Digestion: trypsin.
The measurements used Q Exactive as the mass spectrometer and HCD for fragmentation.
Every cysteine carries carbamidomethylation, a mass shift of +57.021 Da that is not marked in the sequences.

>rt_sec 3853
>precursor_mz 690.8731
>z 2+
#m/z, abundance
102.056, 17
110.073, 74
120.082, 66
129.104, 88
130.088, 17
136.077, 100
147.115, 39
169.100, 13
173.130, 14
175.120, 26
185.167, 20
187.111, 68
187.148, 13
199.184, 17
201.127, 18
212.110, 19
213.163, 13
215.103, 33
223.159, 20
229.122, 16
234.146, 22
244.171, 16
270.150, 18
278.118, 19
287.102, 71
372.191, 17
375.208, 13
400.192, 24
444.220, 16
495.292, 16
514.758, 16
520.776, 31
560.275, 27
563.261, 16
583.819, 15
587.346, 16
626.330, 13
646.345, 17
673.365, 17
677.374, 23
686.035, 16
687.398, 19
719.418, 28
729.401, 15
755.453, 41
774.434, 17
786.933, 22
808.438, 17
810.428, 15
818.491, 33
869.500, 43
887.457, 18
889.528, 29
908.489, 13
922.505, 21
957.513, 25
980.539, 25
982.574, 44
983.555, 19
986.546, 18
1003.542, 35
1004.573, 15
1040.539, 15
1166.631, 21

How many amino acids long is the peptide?
Number of residues: 12.

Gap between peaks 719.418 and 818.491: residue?
Between the peaks lies a gap of 99.073, matching valine (V), for which the residue mass is 99.068.

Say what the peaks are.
{"147.115": "y_1 +K", "719.418": "y_6", "818.491": "y_7 +V", "889.528": "y_8 +A", "1003.542": "y_9 +N", "1166.631": "y_10 +Y", "583.819": "y_10^2", "215.103": "b_2 +DV", "563.261": "b_5 +YNA", "129.104": "y_1-H2O", "130.088": "y_1-NH3", "986.546": "y_9-NH3", "187.111": "a_2", "136.077": "Imm-Y"}

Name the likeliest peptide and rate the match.
DVYNAVMDVVKK - 99%

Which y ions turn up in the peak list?
y1, y6, y7, y8, y9 and y10.

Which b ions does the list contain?
b2 and b5.